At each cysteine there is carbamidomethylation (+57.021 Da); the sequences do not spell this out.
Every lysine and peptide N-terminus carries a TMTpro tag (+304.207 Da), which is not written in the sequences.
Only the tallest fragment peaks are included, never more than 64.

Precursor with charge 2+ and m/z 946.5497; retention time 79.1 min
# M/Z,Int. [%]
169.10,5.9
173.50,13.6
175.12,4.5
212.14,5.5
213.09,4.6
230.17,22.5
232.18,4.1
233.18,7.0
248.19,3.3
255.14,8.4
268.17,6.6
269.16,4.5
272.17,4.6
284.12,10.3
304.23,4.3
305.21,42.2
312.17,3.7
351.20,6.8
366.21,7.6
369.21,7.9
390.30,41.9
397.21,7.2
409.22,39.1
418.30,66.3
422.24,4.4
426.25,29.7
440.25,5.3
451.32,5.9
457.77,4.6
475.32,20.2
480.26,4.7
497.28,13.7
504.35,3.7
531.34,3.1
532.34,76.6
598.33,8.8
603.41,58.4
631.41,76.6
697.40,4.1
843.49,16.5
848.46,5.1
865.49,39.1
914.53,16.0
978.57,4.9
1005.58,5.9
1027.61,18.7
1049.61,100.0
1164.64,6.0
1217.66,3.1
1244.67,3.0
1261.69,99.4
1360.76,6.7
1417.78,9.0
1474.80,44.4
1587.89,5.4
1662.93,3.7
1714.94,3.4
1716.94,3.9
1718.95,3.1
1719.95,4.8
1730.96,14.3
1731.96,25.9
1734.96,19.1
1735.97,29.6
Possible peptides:
  IGGVPDALPAVTAPGPR (high)
Molecular formula: C79[13C]7H143N21[15N]2O24
Theoretical neutral mass: 1891.0852 Da
Precursor error: -0.2 ppm
Cleavages seen: 14 of 16
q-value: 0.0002
Source protein: RCG53787 (Pdcd2l, A6JA87)
Location: 32-48
Species: Rattus norvegicus
Neutral mass: 1891.085 Da
Order taken from the database: P9-A10, P14-G15
Explained peaks: [(175.12, "y1"), (272.17, "y2"), (426.25, "y4"), (497.28, "y5"), (598.33, "y6"), (697.40, "y7"), (865.49, "y9"), (978.57, "y10"), (1049.61, "y11"), (1164.64, "y12"), (1261.69, "y13"), (1360.76, "y14"), (1417.78, "y15"), (1474.80, "y16"), (418.30, "b1"), (475.32, "b2"), (532.34, "b3"), (631.41, "b4"), (843.49, "b6"), (914.53, "b7"), (1027.61, "b8"), (255.14, "y2-NH3"), (312.17, "y3-NH3"), (409.22, "y4-NH3"), (480.26, "y5-NH3"), (848.46, "y9-NH3"), (1244.67, "y13-NH3"), (390.30, "a1"), (504.35, "a3"), (603.41, "a4"), (169.10, "internal-PA"), (213.09, "internal-PD"), (268.17, "internal-PAV"), (284.12, "internal-PDA"), (369.21, "internal-PAVT"), (397.21, "internal-PDAL"), (440.25, "internal-PAVTA"), (305.21, "whole tag")]

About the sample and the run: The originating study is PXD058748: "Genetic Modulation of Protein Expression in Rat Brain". The origin of the sample is Rattus norvegicus. The sample: material: whole brain. Proteolysis was carried out with trypsin. Tandem mass spectra were obtained on Orbitrap Fusion by means of HCD fragmentation.